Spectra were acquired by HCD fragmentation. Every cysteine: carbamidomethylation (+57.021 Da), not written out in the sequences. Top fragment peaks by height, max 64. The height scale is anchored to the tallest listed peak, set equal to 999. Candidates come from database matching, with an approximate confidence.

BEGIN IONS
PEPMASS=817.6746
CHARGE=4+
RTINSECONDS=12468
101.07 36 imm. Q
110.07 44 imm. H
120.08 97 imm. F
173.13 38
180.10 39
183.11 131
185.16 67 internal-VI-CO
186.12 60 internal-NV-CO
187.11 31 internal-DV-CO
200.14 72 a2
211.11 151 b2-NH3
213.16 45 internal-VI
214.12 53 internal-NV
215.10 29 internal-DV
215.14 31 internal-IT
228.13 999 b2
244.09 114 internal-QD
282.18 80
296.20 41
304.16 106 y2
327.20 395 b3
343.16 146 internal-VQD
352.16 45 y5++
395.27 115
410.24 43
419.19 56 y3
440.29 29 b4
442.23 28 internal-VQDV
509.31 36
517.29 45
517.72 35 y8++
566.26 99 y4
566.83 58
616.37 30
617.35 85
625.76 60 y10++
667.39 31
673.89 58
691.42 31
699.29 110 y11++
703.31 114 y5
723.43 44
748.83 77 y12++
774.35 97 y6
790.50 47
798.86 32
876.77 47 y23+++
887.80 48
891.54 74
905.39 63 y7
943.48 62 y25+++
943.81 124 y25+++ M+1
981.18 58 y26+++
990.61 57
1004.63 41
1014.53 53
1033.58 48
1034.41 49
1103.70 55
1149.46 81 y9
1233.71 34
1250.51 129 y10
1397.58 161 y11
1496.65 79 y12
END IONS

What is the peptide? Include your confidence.
LNVITVGPRGPLLVQDVVFTDEMAHFDRE, firm, 99%

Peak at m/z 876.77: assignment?
The ion y23+++ gives the peak at m/z 876.77; it corresponds to the last 23 residues (GPRGPLLVQDVVFTDEMAHFDRE), charge 3+.

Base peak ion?
Peak m/z 228.13 -> b2: the first 2 residues (LN), charge 1+.

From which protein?
Catalase (CAT, P04040), residues 39 to 67.